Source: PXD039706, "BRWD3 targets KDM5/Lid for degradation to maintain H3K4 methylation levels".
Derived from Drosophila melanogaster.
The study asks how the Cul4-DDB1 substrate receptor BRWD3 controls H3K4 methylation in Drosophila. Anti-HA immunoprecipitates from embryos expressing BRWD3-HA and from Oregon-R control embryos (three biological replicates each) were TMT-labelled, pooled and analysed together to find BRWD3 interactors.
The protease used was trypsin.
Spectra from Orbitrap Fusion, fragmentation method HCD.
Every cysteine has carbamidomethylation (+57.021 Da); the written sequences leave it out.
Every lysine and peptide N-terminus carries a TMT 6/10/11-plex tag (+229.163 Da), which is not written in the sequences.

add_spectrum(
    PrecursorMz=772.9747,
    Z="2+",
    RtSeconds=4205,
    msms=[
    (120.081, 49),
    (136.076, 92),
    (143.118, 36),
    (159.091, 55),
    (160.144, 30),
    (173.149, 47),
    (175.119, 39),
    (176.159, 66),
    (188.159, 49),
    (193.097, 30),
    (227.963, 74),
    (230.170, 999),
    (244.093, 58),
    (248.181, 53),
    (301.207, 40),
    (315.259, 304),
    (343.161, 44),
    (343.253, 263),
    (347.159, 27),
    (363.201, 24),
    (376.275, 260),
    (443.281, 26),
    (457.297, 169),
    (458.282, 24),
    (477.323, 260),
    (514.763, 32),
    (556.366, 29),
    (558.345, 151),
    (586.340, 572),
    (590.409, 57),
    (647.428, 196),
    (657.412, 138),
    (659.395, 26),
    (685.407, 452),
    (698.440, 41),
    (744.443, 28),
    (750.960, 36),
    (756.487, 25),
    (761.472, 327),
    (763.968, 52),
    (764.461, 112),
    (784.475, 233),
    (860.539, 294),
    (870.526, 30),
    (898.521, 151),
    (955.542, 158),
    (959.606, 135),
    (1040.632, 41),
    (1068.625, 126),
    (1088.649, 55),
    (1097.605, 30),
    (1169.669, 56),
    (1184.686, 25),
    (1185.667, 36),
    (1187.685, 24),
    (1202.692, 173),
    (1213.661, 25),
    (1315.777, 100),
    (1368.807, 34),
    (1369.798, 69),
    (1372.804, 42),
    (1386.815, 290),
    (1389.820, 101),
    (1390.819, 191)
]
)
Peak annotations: 376.275 y1 | 477.323 y2 | 590.409 y3 | 647.428 y4 | 761.472 y5 | 860.539 y6 | 959.606 y7 | 1088.649 y8 | 1202.692 y9 | 343.253 b1 | 457.297 b2 | 586.340 b3 | 685.407 b4 | 784.475 b5 | 898.521 b6 | 955.542 b7 | 1068.625 b8 | 1169.669 b9 | 744.443 y5-17 | 1184.686 y9-18 | 1185.667 y9-17 | 315.259 a1 | 558.345 a3 | 657.412 a4 | 870.526 a6 | 1040.632 a8 | 763.968 precursor-18(2+) | 764.461 precursor-17(2+) | 244.093 internal-NE | 343.161 internal-NEV | 230.170 tag ion
Candidate peptides:
#1 INEVVNGLTK, probability 99%
Chemical formula: C63[13C]8H123N15[15N]2O20; Calculated monoisotopic mass: 1543.9339 Da; Error: +0.6 ppm; Protein: Platelet-activating factor acetylhydrolase IB subunit beta homolog (Paf-AHalpha, Q9VXP4); Species: Drosophila melanogaster; Neutral mass: 1543.935 Da